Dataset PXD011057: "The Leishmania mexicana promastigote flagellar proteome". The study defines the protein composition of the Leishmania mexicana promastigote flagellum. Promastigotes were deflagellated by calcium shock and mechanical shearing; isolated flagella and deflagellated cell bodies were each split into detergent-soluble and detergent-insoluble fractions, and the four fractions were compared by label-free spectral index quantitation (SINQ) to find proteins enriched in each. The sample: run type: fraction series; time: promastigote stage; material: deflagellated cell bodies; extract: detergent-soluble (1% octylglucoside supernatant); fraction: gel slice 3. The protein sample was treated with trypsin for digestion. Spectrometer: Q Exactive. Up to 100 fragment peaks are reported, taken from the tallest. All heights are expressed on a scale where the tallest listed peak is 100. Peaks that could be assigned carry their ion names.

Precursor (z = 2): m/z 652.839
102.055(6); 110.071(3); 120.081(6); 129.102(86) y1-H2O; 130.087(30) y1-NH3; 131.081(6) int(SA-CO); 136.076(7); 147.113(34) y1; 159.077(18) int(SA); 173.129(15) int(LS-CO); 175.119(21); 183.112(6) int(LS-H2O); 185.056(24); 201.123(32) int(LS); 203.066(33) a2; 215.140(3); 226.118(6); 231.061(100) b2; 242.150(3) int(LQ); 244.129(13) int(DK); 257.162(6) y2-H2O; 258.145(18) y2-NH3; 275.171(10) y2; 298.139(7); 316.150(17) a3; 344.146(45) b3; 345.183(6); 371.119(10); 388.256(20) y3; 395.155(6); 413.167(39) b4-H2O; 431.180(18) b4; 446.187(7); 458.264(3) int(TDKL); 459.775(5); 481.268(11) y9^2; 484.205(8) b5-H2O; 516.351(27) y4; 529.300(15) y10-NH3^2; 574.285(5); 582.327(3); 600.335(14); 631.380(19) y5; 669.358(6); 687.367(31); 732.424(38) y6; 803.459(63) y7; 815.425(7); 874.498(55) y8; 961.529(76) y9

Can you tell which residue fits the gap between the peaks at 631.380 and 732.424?
The gap is 101.044, which matches threonine (T), residue mass 101.048.

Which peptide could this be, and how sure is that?
1. DDLSAATDKLQK: secure, 99%

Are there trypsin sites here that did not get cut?
Missed sites: 1, after K9.

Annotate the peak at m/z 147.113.
Ion: y1. m/z: 147.113. Corresponds to the last residue (K), charge 1+.